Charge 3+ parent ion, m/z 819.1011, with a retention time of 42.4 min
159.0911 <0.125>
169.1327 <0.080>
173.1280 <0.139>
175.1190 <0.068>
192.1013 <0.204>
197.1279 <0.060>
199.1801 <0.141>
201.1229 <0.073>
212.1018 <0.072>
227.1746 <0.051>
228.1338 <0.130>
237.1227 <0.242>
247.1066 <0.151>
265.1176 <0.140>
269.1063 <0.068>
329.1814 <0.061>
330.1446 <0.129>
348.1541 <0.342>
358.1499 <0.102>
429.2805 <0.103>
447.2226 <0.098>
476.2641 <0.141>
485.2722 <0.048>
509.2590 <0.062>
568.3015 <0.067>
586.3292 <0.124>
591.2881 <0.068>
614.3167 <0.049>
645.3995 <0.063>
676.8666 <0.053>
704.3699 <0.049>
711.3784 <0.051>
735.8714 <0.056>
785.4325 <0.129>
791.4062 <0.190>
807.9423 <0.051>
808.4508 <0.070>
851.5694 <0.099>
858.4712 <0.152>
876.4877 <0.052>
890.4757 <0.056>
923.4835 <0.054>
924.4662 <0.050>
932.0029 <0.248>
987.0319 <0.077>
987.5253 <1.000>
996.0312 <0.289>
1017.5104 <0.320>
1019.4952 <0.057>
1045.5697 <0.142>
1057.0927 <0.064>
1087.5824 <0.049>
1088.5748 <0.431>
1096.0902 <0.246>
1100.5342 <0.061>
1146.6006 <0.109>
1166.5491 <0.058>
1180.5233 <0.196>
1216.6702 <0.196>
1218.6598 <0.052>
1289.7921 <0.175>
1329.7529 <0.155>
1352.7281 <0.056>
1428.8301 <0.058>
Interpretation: YTTVQFTGEVLKTPVSLDMLGR
Assignment confidence: 99%
Chemical formula: C110H179N27O34S
Calculated monoisotopic mass: 2454.2828 Da
Mass error: -0.6 ppm
Cleavages seen: 17 of 21
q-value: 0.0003
Peak assignments:
* 175.1190 = y1
* 476.2641 = y4
* 591.2881 = y5
* 704.3699 = y6
* 791.4062 = y7
* 890.4757 = y8
* 987.5253 = y9
* 1088.5748 = y10
* 1216.6702 = y11
* 1329.7529 = y12
* 1428.8301 = y13
* 807.9423 = y15++
* 858.4712 = y16++
* 932.0029 = y17++
* 996.0312 = y18++
* 1045.5697 = y19++
* 1096.0902 = y20++
* 265.1176 = b2
* 923.4835 = y17-NH3++
* 987.0319 = y18-H2O++
* 1087.5824 = y20-NH3++
* 247.1066 = b2-H2O
* 348.1541 = b3-H2O
* 447.2226 = b4-H2O
* 237.1227 = a2
* 169.1327 = int PV-CO
* 173.1280 = int TV-CO
* 197.1279 = int PV
* 201.1229 = int TV
* 228.1338 = int VQ
* 329.1814 = int TVQ
* 808.4508 = y15++ isotope

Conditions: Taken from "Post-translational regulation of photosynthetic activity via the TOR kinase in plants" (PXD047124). Sample origin: Nicotiana benthamiana. Recorded for this sample: material: leaf; treatment: vehicle (DMSO). The digesting enzyme was trypsin. Spectra were recorded on Q Exactive using HCD fragmentation.